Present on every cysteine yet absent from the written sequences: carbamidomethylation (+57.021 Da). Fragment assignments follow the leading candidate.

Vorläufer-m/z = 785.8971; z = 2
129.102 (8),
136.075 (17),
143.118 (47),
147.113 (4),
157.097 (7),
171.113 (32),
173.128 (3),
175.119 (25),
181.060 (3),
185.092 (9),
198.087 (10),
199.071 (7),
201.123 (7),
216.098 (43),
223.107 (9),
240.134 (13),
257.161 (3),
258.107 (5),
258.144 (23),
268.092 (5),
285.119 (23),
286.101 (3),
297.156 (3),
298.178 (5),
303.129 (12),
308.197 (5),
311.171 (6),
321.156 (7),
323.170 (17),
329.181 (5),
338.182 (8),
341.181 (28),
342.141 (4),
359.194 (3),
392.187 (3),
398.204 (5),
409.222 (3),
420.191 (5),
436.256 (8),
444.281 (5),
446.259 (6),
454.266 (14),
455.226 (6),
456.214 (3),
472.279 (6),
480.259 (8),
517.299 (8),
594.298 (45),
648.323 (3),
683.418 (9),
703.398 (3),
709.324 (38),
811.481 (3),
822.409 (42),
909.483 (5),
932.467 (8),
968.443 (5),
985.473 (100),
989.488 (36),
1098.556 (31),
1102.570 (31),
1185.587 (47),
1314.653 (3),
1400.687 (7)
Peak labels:
| m/z | ion |
|---|---|
| 136.075 | immonium Y |
| 143.118 | a_2 |
| 171.113 | b_2 |
| 173.128 | internal-IS-CO |
| 175.119 | y_1 |
| 198.087 | internal-SQ-H2O |
| 201.123 | internal-IS |
| 216.098 | internal-SQ |
| 240.134 | b_3-H2O |
| 258.144 | b_3 |
| 285.119 | internal-SQS-H2O |
| 303.129 | internal-SQS |
| 311.171 | internal-ISQ-H2O |
| 321.156 | y_2-NH3 |
| 329.181 | internal-ISQ |
| 338.182 | y_2 |
| 409.222 | y_3 |
| 420.191 | internal-NAAY |
| 455.226 | b_5-H2O |
| 480.259 | y_4 |
| 594.298 | y_5 |
| 648.323 | y_11-H2O++ |
| 709.324 | y_6 |
| 822.409 | y_7 |
| 968.443 | y_8-NH3 |
| 985.473 | y_8 |
| 1098.556 | y_9 |
| 1185.587 | y_10 |
| 1400.687 | y_12 |
Shortlist:
1. GISQSIYLDNAAYR, 0.99
Mods: none
Molecular formula: C69H107N19O23
Monoisotopic mass: 1569.7787 Da
Precursor error: +0.6 ppm
Matched intensity: 69%
Bonds covered: 12 of 13
Order not shown by the fragments: G1-I2

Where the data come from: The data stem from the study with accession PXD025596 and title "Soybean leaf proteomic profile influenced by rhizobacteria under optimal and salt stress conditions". Material from Glycine max was analysed. Conditions of this sample: material: leaf; setting: growth chamber, vermiculite; time: 28 days after planting. Digest: trypsin. Analysis was carried out on Q Exactive HF.